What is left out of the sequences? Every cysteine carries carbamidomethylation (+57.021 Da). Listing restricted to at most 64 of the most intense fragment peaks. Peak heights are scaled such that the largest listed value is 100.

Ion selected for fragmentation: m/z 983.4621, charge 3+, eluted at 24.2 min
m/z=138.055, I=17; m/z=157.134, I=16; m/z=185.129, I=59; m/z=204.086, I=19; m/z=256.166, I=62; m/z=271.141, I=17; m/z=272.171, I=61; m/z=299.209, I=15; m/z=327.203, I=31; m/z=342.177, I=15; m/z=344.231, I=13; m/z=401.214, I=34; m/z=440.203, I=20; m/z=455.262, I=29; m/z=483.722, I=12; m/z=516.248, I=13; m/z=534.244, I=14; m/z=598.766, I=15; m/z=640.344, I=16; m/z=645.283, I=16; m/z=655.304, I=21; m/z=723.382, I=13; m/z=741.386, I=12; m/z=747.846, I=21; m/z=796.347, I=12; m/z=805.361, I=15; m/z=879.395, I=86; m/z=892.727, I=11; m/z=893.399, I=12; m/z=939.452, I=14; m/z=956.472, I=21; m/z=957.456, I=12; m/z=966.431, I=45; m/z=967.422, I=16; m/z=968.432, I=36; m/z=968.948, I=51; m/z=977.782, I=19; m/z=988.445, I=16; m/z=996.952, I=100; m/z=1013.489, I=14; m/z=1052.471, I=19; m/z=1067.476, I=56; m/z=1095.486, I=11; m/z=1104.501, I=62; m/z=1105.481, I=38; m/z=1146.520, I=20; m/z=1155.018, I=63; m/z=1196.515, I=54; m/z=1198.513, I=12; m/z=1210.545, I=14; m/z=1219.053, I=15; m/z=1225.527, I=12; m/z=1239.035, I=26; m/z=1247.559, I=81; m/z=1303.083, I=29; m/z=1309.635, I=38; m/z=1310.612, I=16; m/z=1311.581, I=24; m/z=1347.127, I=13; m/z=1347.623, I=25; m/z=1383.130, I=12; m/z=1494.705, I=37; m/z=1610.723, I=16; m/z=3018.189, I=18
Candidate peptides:
1. LAAAQGQTSQGPTQDGGALETSPHEDEPR	99%
Mods: none
Theoretical neutral mass: 2947.3544 Da
Matched intensity: 82%
Backbone bonds with an ion: 20 of 28
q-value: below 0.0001
Protein's organism: Mus musculus
Precursor neutral mass: 2947.364 Da
Order not shown by the fragments: L1-A2, S9-Q10, P12-Q14, G16-A18, P23-H24, P28-R29
Fragment annotation: a2 (157.134), b2 (185.129), b3 (256.166), int(AAQ) (271.141), y2 (272.171), a4 (299.209), b4 (327.203), int(AAAQ) (342.177), y3 (401.214), y7++ (440.203), b5 (455.262), y8++ (483.722), y4 (516.248), y9++ (534.244), y10++ (598.766), b7 (640.344), y5 (645.283), y11++ (655.304), b8-H2O (723.382), b8 (741.386), y14++ (747.846), y15-H2O++ (796.347), y15++ (805.361), y7 (879.395), b10-NH3 (939.452), b10 (956.472), y8 (966.431), y18++ (968.432), prec-NH3+++ (977.782), y19-NH3++ (988.445), y19++ (996.952), b11 (1013.489), y20-NH3++ (1052.471), y9 (1067.476), y21-H2O++ (1095.486), y21++ (1104.501), y22-NH3++ (1146.520), y22++ (1155.018), y10 (1196.515), y23-NH3++ (1210.545), y23++ (1219.053), y24-NH3++ (1239.035), y24++ (1247.559), y25-NH3++ (1303.083), y25++ (1311.581), y26++ (1347.127), y26++ M+1 (1347.623), y14 (1494.705)

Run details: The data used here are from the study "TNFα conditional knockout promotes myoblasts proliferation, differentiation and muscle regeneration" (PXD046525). The sample was taken from Mus musculus. Sample conditions: material: primary myoblasts; genotype: floxed control (Tnf flox); time: 2 days differentiation; extract: cytoplasmic protein fraction. Peptides were generated by digestion with trypsin. Instrument: Orbitrap Exploris 480 (fragmentation by HCD).